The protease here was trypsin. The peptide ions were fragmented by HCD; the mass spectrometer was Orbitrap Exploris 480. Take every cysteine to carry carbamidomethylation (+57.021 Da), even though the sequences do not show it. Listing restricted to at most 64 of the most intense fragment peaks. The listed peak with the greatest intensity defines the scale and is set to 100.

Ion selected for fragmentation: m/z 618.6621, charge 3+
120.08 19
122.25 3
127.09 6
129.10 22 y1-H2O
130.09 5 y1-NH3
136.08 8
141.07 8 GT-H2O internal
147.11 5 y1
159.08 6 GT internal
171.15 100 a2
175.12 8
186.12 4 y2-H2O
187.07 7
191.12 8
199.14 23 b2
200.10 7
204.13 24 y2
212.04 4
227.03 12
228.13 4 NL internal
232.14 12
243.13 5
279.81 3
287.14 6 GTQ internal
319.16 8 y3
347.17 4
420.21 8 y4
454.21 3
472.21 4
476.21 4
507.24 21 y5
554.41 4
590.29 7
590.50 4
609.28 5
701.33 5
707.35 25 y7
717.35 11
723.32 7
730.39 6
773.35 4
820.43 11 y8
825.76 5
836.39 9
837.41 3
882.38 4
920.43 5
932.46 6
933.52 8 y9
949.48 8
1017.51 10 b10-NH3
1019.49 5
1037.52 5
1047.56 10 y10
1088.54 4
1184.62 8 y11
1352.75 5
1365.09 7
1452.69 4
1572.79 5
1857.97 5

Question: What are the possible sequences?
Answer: VVGTQNAHNLISISTDGK
Posterior probability: 0.99

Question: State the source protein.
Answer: Cytoplasmic dynein 1 intermediate chain 2 (DYNC1I2, Q13409), residues 389 to 406.